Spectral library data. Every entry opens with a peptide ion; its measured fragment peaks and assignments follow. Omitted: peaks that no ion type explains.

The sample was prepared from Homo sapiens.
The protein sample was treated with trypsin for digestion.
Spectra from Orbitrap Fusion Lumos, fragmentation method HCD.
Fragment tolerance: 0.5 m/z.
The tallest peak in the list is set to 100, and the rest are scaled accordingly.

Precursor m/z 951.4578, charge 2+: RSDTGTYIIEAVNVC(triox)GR
175.08[33.5] [y1]
232.17[100.0] [y2]
244.12[5.7] [b2]
359.14[8.1] [b3]
365.23[4.9] [y3-H2O]
383.09[52.7] [y3]
384.15[5.9] [y3 isotope]
482.11[10.5] [y4]
483.09[3.3] [y4 isotope]
596.27[14.9] [y5]
678.26[3.6] [y6-NH3]
695.25[3.7] [y6]
766.27[3.7] [y7]
781.36[6.0] [b7]
866.39[7.9] [a8]
878.28[3.5] [y8-NH3]
894.42[13.4] [b8]
942.64[3.6] [prec-H2O++]
979.41[8.8] [a9]
1007.52[13.9] [b9]
1108.46[5.4] [a10]
1136.45[25.0] [b10]
1137.52[6.9] [b10 isotope]
1179.55[4.5] [a11]
1207.55[14.4] [b11]
1208.58[6.2] [b11 isotope]
1278.66[18.2] [a12]
1306.66[21.0] [b12]
1307.61[12.4] [b12 isotope]
1420.64[16.1] [b13]
1421.67[11.4] [b13 isotope]
1491.74[20.9] [a14]
1519.73[20.6] [b14]
1520.75[10.7] [b14 isotope]
Probability correct: 0.90